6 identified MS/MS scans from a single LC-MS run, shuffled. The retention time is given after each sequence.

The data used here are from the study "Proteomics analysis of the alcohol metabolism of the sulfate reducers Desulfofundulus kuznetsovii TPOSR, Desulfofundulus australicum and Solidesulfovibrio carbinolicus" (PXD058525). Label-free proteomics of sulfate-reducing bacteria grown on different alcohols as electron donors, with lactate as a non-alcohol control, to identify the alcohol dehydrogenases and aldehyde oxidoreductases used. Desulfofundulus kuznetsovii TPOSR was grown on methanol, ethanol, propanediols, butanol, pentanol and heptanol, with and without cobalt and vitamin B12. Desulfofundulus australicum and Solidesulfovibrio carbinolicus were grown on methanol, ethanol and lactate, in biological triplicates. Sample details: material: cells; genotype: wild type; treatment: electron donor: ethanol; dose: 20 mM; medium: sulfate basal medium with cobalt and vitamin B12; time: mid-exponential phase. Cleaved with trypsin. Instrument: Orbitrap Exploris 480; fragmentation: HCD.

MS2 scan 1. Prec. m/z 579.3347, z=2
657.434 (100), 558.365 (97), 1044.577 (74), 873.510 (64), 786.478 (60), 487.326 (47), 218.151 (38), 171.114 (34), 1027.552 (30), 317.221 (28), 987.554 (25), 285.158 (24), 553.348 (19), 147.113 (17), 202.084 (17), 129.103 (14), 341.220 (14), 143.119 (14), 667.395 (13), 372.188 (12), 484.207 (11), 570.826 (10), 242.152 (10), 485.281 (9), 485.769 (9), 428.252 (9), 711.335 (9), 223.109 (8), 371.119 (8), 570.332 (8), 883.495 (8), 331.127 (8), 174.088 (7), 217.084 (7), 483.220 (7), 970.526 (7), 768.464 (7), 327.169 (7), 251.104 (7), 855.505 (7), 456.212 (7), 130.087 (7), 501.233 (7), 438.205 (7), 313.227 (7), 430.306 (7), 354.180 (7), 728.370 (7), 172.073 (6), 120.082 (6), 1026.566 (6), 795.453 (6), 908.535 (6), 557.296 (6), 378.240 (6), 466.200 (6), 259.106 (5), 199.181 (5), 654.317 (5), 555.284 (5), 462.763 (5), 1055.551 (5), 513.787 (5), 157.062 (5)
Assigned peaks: 657.43 -> y7; 558.37 -> y6; 1044.58 -> y11; 873.51 -> y9; 786.48 -> y8; 487.33 -> y5; 218.15 -> y2; 171.11 -> b2; 1027.55 -> y11-NH3; 317.22 -> y3; 987.55 -> y10; 285.16 -> b3; 147.11 -> y1; 202.08 -> int(NS); 129.10 -> y1-H2O; 341.22 -> int(VAGL); 143.12 -> a2; 372.19 -> b4; 484.21 -> b5-NH3; 570.83 -> p-NH3^2+; 242.15 -> int(AGL); 485.77 -> y10-NH3^2+; 428.25 -> y9-H2O^2+; 711.34 -> b8-NH3; 570.33 -> p-H2O^2+; 331.13 -> int(NSE); 174.09 -> int(NS-CO); 217.08 -> int(SE); 483.22 -> b5-H2O; 970.53 -> y10-NH3; 768.46 -> y8-H2O; 855.51 -> y9-H2O; 130.09 -> y1-NH3; 501.23 -> b5; 430.31 -> y4; 354.18 -> b4-H2O; 172.07 -> int(GN); 1026.57 -> y11-H2O; 259.11 -> int(GNS); 654.32 -> b7-NH3; 513.79 -> y11-H2O^2+
Possible identities:
1. LGNSEVAGLVAK	99%
tR = 20.5 min

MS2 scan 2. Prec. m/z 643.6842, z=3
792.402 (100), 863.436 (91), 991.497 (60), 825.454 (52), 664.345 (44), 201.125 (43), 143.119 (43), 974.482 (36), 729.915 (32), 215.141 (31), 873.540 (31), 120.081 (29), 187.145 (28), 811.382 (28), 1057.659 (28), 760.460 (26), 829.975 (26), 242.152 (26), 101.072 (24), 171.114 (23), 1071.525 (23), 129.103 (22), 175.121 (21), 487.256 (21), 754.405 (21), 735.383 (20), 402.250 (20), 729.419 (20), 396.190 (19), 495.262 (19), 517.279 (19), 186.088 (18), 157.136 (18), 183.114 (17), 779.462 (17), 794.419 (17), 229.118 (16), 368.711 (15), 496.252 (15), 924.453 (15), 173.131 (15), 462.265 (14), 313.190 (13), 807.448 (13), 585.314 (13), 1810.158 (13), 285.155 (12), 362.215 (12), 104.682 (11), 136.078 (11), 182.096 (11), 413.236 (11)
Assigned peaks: 792.40 -> y7; 863.44 -> y8; 991.50 -> y9; 825.45 -> b8; 664.35 -> y5; 201.13 -> a2; 974.48 -> y9-NH3; 120.08 -> Imm-F; 242.15 -> int(IQ); 101.07 -> Imm-Q; 175.12 -> y1; 754.41 -> b7; 735.38 -> y6; 402.25 -> y3; 396.19 -> b4-H2O; 495.26 -> b5-H2O; 517.28 -> y4; 186.09 -> int(GQ); 229.12 -> b2; 496.25 -> y9^2+; 313.19 -> int(IQA); 807.45 -> b8-H2O; 285.16 -> int(VGQ)
Possible identities:
1. EVGQVIQAIQAGAFDNIR	99%
tR = 39.6 min

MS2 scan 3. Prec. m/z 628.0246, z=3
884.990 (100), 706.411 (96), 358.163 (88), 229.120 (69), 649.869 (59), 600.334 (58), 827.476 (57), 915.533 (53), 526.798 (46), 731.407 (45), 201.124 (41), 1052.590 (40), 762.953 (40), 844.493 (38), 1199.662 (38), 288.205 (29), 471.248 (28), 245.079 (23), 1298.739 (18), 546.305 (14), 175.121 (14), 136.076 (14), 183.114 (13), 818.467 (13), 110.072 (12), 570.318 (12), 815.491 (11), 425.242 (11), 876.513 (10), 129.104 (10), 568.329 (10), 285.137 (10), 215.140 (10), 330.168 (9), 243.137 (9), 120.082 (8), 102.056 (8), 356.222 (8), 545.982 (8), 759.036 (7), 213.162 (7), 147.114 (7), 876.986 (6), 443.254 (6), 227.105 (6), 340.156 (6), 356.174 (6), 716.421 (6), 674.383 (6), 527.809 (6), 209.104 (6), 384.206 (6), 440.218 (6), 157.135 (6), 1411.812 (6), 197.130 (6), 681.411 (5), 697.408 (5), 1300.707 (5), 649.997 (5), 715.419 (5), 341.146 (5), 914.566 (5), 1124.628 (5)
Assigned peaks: 884.99 -> y15^2+; 706.41 -> y12^2+; 358.16 -> b3; 229.12 -> b2; 649.87 -> y11^2+; 600.33 -> y10^2+; 827.48 -> y14^2+; 915.53 -> y8; 526.80 -> y9^2+; 731.41 -> y6; 201.12 -> a2; 1052.59 -> y9; 762.95 -> y13^2+; 844.49 -> y7; 1199.66 -> y10; 288.21 -> y2; 471.25 -> b4; 245.08 -> int(DE); 1298.74 -> y11; 175.12 -> y1; 818.47 -> y14-H2O^2+; 110.07 -> Imm-H; 285.14 -> int(FH); 215.14 -> int(EI-CO); 330.17 -> a3; 243.14 -> int(EI); 120.08 -> Imm-F; 102.06 -> Imm-E; 356.22 -> int(EII); 213.16 -> int(IV); 443.25 -> a4; 340.16 -> b3-H2O; 356.17 -> int(FHA); 674.38 -> y5; 209.10 -> int(HA); 384.21 -> int(VFH); 1411.81 -> y12; 697.41 -> y12-H2O^2+
Possible identities:
1. IDEIIVFHALGKEEIR	99%
tR = 29.3 min

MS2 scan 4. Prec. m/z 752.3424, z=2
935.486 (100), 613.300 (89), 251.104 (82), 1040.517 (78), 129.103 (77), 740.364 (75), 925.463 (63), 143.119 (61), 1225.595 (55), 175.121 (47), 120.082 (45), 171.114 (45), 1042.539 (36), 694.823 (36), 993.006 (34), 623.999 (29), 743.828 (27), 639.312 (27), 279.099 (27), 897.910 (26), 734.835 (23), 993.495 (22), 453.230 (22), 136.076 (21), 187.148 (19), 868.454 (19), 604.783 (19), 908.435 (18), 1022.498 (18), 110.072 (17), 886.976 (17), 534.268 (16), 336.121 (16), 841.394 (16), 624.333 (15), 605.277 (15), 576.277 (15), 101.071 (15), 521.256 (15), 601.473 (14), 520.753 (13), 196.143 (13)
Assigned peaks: 613.30 -> y10^2+; 251.10 -> a2; 1040.52 -> y8; 740.36 -> y5; 925.46 -> y7; 1225.60 -> y10; 175.12 -> y1; 120.08 -> Imm-F; 694.82 -> y11^2+; 743.83 -> p-NH3^2+; 639.31 -> y4; 279.10 -> b2; 453.23 -> y3; 136.08 -> Imm-Y; 868.45 -> y6; 604.78 -> y10-NH3^2+; 908.44 -> y7-NH3; 1022.50 -> y8-H2O; 336.12 -> b3; 576.28 -> y9-NH3^2+; 101.07 -> Imm-Q; 521.26 -> y8^2+ M+1; 520.75 -> y8^2+
Possible identities:
1. DYGQDGKTWMFR	99%
tR = 26.4 min

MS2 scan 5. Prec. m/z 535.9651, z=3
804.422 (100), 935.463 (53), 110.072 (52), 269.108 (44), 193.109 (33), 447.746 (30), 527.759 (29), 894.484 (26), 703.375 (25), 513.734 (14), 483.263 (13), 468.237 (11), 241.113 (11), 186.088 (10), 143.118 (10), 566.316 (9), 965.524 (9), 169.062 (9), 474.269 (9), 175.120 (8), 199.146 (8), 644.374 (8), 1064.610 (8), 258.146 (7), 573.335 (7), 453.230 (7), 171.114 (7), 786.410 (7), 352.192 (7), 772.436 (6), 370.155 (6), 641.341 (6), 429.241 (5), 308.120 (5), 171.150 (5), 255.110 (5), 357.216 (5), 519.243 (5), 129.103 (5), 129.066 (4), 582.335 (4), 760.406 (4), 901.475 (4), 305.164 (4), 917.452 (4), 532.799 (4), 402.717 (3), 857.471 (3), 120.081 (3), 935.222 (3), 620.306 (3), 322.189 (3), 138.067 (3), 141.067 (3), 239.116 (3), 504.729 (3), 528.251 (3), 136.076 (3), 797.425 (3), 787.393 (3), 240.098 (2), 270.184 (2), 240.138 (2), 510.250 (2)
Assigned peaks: 110.07 -> Imm-H; 447.75 -> y8^2+; 894.48 -> y8; 483.26 -> y9^2+; 186.09 -> b2; 965.52 -> y9; 169.06 -> b2-NH3; 474.27 -> y14^3+; 175.12 -> y1; 258.15 -> int(SAV); 641.34 -> y5; 255.11 -> b3-H2O; 357.22 -> int(SAVV); 582.34 -> y11^2+; 532.80 -> y10^2+; 797.43 -> y7; 270.18 -> int(AVV); 240.14 -> int(SAV-H2O)
Possible identities:
1. GQSAVVVAPGVHELSR	99%
tR = 18.3 min

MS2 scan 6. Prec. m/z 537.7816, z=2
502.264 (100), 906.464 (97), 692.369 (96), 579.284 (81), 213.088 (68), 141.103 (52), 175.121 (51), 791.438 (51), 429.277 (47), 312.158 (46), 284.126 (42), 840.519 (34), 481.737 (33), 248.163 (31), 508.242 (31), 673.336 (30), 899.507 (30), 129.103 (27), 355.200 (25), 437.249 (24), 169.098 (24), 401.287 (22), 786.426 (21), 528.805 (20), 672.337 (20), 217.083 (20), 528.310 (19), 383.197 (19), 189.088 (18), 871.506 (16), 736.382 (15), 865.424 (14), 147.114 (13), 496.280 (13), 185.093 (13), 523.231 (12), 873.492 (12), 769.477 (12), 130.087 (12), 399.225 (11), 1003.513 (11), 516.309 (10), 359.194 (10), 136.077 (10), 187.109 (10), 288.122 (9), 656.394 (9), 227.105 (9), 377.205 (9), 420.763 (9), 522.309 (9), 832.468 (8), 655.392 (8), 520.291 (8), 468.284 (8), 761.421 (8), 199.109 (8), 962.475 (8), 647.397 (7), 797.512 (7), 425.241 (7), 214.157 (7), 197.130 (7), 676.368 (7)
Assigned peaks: 502.26 -> y9^2+; 906.46 -> y8; 692.37 -> y6; 579.28 -> y5; 213.09 -> int(PD); 141.10 -> a2; 791.44 -> y7; 312.16 -> int(PDV); 284.13 -> b3; 248.16 -> y2; 508.24 -> y4; 129.10 -> y1-H2O; 355.20 -> a4; 169.10 -> b2; 383.20 -> b4; 147.11 -> y1; 496.28 -> b5; 185.09 -> int(PD-CO); 130.09 -> y1-NH3; 399.23 -> int(DVIA); 1003.51 -> y9; 359.19 -> y3-H2O; 377.21 -> y3; 468.28 -> a5; 425.24 -> int(PDVI)
Possible identities:
1. APDVIAMETK	99%
tR = 19.6 min